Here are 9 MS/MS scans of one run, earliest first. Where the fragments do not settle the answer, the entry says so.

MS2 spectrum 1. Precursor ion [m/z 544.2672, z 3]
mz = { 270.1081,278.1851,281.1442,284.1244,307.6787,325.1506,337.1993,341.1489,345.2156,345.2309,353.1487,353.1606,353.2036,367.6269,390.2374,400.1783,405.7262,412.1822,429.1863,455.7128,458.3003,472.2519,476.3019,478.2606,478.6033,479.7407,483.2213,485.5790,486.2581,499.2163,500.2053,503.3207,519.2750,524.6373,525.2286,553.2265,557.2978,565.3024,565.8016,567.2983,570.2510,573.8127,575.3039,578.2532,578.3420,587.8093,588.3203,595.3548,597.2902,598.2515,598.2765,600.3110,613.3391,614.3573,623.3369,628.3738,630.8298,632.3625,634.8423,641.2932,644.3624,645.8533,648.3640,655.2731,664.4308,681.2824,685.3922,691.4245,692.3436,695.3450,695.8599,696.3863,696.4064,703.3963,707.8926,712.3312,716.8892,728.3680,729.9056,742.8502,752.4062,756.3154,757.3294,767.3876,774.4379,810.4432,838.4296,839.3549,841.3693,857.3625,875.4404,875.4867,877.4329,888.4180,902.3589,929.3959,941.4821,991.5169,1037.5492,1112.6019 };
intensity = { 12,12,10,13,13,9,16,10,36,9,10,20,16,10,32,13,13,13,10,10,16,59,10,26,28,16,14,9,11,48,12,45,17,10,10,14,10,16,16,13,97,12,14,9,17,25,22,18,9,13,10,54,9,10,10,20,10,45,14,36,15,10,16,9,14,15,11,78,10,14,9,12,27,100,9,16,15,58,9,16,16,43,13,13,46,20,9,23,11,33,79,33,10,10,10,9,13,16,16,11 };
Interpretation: SAT[Dehydrated]EQAADTAAELKDK
ID confidence: 45%
Next best: S[Dehydrated]ATEQAADTAAELKDK (40%)
Too few site-determining ions to place the modification firmly.
Peak identities, taking the likeliest candidate:
int. AT[Dehydrated]E 284.1244
y5-H2O²⁺ 307.6787
int. T[Dehydrated]EQ 341.1489
b4-H2O 353.1487
y3 390.2374
int. AT[Dehydrated]EQ 412.1822
int. ELKD 486.2581
b5 499.2163
y4 503.3207
b6-NH3 553.2265
b6 570.2510
y5-H2O 614.3573
y12²⁺ 630.8298
y5 632.3625
b7 641.2932
y6-H2O 685.3922
y13²⁺ 695.3450
y6 703.3963
b15²⁺ 742.8502
b8 756.3154
y7 774.4379
b9-H2O 839.3549
b9 857.3625
y8 875.4867

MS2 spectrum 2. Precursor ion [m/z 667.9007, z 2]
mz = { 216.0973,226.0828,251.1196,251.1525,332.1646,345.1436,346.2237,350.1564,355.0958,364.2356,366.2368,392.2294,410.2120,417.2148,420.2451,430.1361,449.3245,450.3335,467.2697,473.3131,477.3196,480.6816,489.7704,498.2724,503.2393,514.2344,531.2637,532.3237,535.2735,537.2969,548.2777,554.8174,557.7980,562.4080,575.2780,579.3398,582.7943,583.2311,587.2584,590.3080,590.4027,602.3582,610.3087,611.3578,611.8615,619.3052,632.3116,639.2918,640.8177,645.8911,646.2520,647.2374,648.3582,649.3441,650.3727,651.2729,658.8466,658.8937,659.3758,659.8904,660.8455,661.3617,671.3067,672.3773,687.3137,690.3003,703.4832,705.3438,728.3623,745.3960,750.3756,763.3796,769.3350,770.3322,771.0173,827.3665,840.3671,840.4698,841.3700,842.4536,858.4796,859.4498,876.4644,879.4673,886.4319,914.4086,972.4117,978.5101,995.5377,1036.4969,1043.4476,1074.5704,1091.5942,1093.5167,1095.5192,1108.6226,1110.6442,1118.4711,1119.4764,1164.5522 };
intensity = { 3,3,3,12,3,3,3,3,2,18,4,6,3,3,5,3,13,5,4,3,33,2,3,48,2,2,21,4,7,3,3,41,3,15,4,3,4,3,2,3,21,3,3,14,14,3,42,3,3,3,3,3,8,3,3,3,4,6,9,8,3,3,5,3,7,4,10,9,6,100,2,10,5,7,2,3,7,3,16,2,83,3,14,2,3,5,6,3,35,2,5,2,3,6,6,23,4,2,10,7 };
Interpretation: no reliable match

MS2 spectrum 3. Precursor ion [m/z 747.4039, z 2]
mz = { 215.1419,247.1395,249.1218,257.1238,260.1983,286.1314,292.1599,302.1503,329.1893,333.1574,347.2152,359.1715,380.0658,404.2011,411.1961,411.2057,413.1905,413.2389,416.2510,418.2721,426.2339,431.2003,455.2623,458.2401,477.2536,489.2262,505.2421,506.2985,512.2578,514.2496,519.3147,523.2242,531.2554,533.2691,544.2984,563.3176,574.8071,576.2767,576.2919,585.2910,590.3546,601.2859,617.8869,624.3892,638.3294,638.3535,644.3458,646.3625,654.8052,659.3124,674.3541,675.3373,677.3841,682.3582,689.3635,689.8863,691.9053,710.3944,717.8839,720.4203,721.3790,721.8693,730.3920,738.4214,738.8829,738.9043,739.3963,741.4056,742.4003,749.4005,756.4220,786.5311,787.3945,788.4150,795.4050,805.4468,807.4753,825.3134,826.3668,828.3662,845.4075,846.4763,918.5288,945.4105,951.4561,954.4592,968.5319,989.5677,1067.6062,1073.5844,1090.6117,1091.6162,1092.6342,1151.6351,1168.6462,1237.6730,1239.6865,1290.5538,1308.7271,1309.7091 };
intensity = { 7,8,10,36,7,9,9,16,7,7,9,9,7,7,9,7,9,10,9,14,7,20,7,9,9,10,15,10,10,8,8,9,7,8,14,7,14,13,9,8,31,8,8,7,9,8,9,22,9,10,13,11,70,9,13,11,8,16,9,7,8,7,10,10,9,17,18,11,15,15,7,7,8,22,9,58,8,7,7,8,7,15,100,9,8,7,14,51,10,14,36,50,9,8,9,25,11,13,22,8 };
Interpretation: GQAFTALQSATSALK
ID confidence: 99%
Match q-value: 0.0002
Peak identities:
b3 257.1238
y2 260.1983
y4 418.2721
b5 505.2421
y5 519.3147
b6 576.2767
y6 590.3546
y7 677.3841
b7 689.3635
precursor-NH3²⁺ 738.8829
y8-NH3 788.4150
y8 805.4468
y9 918.5288
y10 989.5677
y11-NH3 1073.5844
y11 1090.6117
y12 1237.6730
y13 1308.7271

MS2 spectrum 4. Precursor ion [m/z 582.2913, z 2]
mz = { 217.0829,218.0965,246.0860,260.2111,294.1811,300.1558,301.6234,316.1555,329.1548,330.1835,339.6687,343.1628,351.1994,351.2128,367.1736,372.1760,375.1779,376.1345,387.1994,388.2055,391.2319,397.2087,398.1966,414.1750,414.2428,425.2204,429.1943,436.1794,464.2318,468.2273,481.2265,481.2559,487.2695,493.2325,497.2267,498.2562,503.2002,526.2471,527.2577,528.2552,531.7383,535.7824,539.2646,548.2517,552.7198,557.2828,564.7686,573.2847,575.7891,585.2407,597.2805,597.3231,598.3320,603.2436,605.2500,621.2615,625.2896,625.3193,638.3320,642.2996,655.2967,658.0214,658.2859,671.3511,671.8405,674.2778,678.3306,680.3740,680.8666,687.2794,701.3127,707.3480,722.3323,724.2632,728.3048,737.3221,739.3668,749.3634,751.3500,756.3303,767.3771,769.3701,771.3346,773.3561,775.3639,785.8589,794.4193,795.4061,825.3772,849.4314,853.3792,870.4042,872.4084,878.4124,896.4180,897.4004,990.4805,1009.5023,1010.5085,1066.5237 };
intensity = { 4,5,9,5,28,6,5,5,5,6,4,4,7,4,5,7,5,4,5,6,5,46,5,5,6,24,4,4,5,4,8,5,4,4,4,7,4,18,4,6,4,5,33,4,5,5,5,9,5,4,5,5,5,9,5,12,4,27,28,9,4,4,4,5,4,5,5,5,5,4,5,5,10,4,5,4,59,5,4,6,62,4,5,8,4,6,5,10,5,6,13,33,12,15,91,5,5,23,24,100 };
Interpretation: PGIEEVNMFK
ID confidence: 99%
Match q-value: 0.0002
Peak identities:
y2 294.1811
int. GIE 300.1558
int. EVN 343.1628
int. IEE 372.1760
b4 397.2087
y3 425.2204
a5 498.2562
b5 526.2471
y4 539.2646
precursor-H2O²⁺ 573.2847
a6 597.3231
b6 625.3193
y5 638.3320
b7-NH3 722.3323
b7 739.3668
y6-H2O 749.3634
y6 767.3771
b8-NH3 853.3792
b8 870.4042
y7-H2O 878.4124
y7 896.4180
y8 1009.5023
y8+i 1010.5085
y9 1066.5237

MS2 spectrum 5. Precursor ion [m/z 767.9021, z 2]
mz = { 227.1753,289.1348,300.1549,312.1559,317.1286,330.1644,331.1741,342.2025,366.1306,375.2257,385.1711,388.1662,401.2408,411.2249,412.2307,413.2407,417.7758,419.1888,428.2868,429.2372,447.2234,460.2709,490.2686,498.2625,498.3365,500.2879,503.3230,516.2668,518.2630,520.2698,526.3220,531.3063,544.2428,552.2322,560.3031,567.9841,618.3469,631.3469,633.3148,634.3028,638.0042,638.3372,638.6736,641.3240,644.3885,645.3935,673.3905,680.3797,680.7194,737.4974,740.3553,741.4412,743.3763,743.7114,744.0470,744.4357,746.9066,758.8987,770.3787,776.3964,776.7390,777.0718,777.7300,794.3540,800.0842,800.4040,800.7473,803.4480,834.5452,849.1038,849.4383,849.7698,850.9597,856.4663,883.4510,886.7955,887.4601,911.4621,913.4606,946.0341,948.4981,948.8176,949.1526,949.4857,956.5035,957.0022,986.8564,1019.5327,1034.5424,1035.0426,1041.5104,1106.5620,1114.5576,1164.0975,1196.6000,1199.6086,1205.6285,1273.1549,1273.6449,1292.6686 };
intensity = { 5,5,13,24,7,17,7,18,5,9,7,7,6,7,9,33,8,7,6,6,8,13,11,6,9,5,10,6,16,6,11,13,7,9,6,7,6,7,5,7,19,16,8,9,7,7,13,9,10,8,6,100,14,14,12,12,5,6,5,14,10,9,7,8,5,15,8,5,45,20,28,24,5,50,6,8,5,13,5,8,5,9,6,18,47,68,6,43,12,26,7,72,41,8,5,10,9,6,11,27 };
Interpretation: unknown

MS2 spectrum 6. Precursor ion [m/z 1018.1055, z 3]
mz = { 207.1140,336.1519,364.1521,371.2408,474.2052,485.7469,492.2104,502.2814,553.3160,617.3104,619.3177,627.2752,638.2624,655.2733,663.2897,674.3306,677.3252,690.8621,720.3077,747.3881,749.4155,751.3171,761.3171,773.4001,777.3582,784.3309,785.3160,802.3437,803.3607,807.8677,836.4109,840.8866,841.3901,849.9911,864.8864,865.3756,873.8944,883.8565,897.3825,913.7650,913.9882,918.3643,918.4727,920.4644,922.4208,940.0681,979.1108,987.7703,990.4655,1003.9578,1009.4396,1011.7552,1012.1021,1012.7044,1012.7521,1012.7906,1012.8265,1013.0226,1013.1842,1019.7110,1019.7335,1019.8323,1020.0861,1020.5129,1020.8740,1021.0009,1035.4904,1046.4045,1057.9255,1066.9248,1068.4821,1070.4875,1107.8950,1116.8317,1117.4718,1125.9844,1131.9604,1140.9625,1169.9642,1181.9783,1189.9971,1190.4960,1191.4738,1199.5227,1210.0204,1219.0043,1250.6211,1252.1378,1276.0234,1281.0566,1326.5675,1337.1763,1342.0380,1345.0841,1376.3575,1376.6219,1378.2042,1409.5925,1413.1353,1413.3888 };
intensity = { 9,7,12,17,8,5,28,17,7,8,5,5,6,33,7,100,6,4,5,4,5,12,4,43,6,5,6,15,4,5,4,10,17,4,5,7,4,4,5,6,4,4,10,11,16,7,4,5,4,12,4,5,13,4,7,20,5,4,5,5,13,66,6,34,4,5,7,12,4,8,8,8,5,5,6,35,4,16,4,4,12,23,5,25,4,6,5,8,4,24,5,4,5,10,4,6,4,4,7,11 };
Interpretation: no reliable match

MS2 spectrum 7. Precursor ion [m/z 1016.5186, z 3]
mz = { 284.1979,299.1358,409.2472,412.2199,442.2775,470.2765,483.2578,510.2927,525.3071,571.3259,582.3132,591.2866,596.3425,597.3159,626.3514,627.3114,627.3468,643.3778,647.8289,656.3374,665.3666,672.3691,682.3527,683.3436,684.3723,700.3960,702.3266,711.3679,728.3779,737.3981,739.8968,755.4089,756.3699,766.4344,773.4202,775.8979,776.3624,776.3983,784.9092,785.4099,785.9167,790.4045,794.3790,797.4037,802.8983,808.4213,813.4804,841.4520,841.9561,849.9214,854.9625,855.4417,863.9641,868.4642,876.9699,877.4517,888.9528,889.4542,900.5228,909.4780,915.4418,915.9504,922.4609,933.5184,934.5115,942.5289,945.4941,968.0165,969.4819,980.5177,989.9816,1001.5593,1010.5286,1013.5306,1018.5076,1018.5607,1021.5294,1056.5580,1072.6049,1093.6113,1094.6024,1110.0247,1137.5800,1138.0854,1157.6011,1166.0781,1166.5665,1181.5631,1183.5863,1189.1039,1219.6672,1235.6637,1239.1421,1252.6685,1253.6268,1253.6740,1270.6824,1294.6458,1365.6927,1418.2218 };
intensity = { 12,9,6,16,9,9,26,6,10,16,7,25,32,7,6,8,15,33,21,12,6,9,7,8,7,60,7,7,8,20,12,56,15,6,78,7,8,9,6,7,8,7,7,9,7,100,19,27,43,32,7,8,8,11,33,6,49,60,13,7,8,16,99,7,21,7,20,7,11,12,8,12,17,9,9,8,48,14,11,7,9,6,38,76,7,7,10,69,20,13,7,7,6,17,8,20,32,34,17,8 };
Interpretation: LVAWTTTPWTLPSNLALC[Carbamidomethyl]VNPNSTYVK isolated at M+1
ID confidence: 90%
Peak identities:
b3 284.1979
int. PSN 299.1358
y3 409.2472
int. LPSN 412.2199
b4 470.2765
int. PSNLA 483.2578
y4 510.2927
b5 571.3259
y10²⁺ 591.2866
int. PSNLAL 596.3425
y5 597.3159
y11²⁺ 647.8289
b6 672.3691
int. PWTLPS 682.3527
y12²⁺ 683.3436
y6 711.3679
y13²⁺ 739.8968
b7-H2O 755.4089
b7 773.4202
y7-H2O 790.4045
y7 808.4213
y16²⁺ 888.9528
y16²⁺+i 889.4542
y8 922.4609
y17²⁺ 945.4941
precursor-NH3³⁺ 1010.5286
y9 1021.5294
b9 1056.5580
y20²⁺ 1137.5800
y20²⁺+i 1138.0854
b10 1157.6011
y10 1181.5631
b11-H2O 1252.6685
b11-H2O+i 1253.6740
b11 1270.6824
y11 1294.6458
y12 1365.6927

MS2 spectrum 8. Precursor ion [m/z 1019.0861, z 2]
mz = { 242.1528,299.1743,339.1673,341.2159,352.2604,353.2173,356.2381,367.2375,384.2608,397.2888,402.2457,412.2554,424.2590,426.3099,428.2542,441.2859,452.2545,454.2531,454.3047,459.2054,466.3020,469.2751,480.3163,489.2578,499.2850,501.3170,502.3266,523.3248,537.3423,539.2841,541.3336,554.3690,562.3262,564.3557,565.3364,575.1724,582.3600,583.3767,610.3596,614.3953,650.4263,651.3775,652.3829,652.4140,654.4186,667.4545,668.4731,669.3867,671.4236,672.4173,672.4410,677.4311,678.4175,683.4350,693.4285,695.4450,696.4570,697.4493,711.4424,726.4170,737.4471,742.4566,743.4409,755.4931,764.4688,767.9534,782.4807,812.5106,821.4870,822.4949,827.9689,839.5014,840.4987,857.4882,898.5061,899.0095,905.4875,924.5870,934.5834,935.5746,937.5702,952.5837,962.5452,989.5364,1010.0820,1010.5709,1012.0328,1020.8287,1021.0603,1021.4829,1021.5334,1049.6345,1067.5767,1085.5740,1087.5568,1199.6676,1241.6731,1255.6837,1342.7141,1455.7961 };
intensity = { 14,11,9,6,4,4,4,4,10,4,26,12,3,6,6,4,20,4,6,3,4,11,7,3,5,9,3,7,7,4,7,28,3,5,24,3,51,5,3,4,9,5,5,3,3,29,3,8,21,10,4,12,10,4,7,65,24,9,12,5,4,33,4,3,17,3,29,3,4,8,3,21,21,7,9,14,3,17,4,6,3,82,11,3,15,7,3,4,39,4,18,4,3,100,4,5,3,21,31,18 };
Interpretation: LQGIGLISGLPMDAGLVGLGR
ID confidence: 99%
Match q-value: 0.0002
Peak identities:
b2 242.1528
b3 299.1743
int. GIGL 341.2159
a4 384.2608
y4 402.2457
b4 412.2554
b5-NH3 452.2545
b5 469.2751
y5 501.3170
a6 554.3690
b6-H2O 564.3557
b6-NH3 565.3364
b6 582.3600
y6 614.3953
a7 667.4545
y7 671.4236
b7-H2O 677.4311
b7-NH3 678.4175
b7 695.4450
y8 742.4566
b8-H2O 764.4688
b8 782.4807
b9-H2O 821.4870
b9 839.5014
b9+i 840.4987
y9 857.4882
y19²⁺ 898.5061
y19²⁺+i 899.0095
a10 924.5870
b10-H2O 934.5834
b10 952.5837
y20²⁺ 962.5452
precursor-H2O²⁺ 1010.0820
precursor-NH3²⁺ 1010.5709
b11 1049.6345
y11-H2O 1067.5767
y11 1085.5740
y13 1255.6837
y14 1342.7141
y15 1455.7961

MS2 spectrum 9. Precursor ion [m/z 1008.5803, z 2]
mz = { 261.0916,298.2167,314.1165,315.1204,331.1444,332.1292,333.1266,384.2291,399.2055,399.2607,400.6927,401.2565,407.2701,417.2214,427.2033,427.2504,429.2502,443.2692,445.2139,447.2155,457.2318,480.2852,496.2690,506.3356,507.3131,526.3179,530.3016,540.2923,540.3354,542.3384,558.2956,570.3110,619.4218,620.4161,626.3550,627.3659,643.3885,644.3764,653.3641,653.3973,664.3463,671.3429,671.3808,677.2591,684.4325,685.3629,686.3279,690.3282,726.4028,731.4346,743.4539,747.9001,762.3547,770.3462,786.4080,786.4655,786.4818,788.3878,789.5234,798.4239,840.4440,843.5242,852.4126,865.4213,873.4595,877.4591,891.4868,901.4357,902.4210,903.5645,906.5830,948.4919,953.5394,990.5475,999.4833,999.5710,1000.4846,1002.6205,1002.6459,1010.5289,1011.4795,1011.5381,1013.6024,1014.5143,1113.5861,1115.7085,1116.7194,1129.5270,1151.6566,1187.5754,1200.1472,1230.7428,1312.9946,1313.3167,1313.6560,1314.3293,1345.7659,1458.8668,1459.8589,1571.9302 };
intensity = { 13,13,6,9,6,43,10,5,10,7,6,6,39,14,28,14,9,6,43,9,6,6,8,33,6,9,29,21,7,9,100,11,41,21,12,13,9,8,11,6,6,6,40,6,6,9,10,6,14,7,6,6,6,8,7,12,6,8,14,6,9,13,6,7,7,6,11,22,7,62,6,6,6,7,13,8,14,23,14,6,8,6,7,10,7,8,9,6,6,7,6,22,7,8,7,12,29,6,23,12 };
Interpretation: not identified

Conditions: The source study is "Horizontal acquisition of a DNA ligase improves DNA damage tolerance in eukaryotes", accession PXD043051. The sample was obtained from Adineta vaga. Sample details: material: whole animal soluble protein extract. Digestion: trypsin. Data were collected on timsTOF Pro.